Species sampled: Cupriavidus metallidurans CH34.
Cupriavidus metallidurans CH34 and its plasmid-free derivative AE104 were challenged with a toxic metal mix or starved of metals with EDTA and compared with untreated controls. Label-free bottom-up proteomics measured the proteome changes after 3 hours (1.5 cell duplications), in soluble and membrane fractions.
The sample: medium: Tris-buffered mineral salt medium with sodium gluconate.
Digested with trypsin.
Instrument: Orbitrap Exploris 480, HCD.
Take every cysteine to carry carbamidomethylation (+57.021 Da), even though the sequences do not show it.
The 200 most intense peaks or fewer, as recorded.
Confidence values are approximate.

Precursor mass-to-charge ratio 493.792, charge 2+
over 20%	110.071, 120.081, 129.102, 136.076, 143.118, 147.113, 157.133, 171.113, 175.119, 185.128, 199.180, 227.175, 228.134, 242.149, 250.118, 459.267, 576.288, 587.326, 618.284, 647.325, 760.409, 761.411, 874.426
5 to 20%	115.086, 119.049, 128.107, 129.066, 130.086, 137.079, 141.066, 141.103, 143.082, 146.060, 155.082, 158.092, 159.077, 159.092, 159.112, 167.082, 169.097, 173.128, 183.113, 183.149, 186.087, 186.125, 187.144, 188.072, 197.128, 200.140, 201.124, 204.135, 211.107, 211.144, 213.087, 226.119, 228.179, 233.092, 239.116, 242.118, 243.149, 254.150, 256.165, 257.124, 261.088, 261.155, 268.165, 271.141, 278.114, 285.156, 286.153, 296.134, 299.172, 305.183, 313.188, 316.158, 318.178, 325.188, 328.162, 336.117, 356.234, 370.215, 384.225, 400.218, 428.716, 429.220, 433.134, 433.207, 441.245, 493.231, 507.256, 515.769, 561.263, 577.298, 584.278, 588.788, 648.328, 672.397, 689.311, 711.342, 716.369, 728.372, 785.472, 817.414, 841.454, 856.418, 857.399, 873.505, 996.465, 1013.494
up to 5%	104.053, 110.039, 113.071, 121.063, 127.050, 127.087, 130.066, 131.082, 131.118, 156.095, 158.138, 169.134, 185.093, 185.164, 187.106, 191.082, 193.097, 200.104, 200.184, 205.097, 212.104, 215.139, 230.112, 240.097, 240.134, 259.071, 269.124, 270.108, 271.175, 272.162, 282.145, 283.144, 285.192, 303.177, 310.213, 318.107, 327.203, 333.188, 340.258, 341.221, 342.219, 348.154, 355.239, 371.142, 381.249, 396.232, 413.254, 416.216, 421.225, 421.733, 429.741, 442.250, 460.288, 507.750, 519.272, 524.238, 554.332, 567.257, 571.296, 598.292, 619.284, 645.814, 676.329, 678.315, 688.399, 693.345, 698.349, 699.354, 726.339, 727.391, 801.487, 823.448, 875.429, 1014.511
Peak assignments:
175.119	y1 +R
333.188	y3 +TG
519.272	y4 +W
576.288	y5 +G
647.325	y6 +A
760.409	y7 +I
227.175	b2 +LI
340.258	b3 +I
158.092	y1-NH3
316.158	y3-NH3
199.180	a2
242.149	int IAG
159.092	imm(W)
200.184	a2 isotope
228.179	b2 isotope
648.328	y6 isotope
761.411	y7 isotope
Best hit: LIIAGWTGR (prob. 99%)
Formula: C46H75N13O11; Theoretical neutral mass: 985.5709 Da; Share of listed intensity explained: 21%; Cleavages seen: 6 of 8; Source protein: DUF2848 domain-containing protein (Rmet_1928, Q1LM19); Protein positions: 21-29